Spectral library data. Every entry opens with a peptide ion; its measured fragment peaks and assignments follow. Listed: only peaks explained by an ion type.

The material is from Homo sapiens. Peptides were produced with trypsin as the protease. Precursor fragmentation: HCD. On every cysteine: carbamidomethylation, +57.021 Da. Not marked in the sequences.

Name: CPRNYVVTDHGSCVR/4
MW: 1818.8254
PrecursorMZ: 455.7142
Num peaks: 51
158.093 3 y1-17
171.149 7 VV-28 internal
173.129 7 VT-28 internal
175.119 12 y1
183.113 2 VT-18 internal
195.088 3 HG internal
199.071 3 TD-18 internal
199.144 3 VV internal
201.124 3 VT internal
217.082 5 TD internal
225.099 5 DH-28 internal
253.093 8 DH internal
264.621 6 b4^2+
274.187 3 y2
336.130 3 TDH-18 internal
346.153 9 b5^2+
349.163 3 y6-18^2+
354.140 6 TDH internal
358.169 48 y6^2+
368.203 3 PRN internal
406.677 5 y7-18^2+
407.168 2 y7-17^2+
414.194 8 b3
415.682 17 y7^2+
434.218 7 y3
453.211 3 VTDH internal
466.207 39 y8^2+
500.241 10 a4
506.736 10 y9-18^2+
510.229 3 b4-18
511.209 20 b4-17
515.741 44 y9^2+
521.250 18 y4
528.235 49 b4
553.940 10 y14^3+
560.265 8 y5-18
565.275 7 y10^2+
578.272 100 y5
630.339 6 PRNYV internal
663.304 29 a5
674.273 14 b5-17
691.299 46 b5
698.304 2 y6-17
715.331 34 y6
762.372 7 a6
773.344 5 b6-17
790.367 11 b6
830.357 21 y7
913.394 2 y8-18
931.406 15 y8
1030.475 2 y9
How sure: secure, 99%

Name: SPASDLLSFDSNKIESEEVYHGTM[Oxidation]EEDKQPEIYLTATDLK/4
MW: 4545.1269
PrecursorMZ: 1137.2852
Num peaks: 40
129.102 25 y1-18
147.113 12 y1
157.097 49 a2
185.092 40 b2
199.108 7 PE-28 internal
226.119 9 QP internal
227.102 21 PE internal
238.118 10 b3-18
242.186 5 y2-18
256.129 36 b3
260.197 42 y2
340.186 11 PEI internal
343.160 16 b4
371.155 31 PASD internal
375.223 6 y3
440.178 19 b5-18
458.188 30 b5
476.271 18 y4
484.240 7 PASDL internal
503.248 11 PEIY internal
543.276 30 a6
547.307 17 y5
553.261 13 b6-18
571.271 36 b6
597.322 11 PASDLL internal
632.344 19 y11^2+
648.354 26 y6
656.356 13 a7
666.343 14 b7-18
684.355 29 b7
687.367 6 y12-18^2+
760.420 5 y13^2+
761.439 24 y7
771.384 9 b8
924.502 36 y8
1033.473 8 b10
1037.587 24 y9
1263.682 100 y11
1288.265 17 y33^3+
1463.167 6 y25-17^2+
How sure: secure, 99%